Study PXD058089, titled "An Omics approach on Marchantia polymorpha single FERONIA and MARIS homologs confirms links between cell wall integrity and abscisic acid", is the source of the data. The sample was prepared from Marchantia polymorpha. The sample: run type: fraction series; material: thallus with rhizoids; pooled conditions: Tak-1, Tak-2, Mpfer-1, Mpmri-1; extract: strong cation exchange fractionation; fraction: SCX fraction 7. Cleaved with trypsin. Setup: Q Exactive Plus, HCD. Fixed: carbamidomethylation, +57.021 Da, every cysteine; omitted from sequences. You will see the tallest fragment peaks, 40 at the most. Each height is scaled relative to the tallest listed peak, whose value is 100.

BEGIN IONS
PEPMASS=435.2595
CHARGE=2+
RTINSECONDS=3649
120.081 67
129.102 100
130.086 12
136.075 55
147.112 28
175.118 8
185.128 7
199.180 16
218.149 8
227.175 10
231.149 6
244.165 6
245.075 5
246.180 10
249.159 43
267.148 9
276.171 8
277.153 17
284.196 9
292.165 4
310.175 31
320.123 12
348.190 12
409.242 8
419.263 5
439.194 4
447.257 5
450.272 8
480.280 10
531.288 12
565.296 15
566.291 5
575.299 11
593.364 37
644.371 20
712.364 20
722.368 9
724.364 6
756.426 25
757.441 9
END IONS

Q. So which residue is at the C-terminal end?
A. K, that is, lysine.

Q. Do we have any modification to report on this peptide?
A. No reportable modification.

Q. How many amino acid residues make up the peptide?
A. Peptide length = 7 residues.

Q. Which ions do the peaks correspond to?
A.
147.112	y1
310.175	y2
409.242	y3
480.280	y4
593.364	y5
756.426	y6
277.153	b2
129.102	y1-H2O
130.086	y1-NH3
292.165	y2-H2O
249.159	a2
284.196	int LAV
348.190	int YLA
447.257	int YLAV
136.075	Imm-Y

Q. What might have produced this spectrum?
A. IYLAVYK
Match confidence: 99%

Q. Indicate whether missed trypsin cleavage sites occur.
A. No missed cleavages.

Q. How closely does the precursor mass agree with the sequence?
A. Compared with the calculated m/z (435.2602), the error amounts to -1.6 ppm.

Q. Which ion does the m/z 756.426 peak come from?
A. m/z 756.426 is labelled y6, which refers to the last 6 residues (YLAVYK), charge 1+.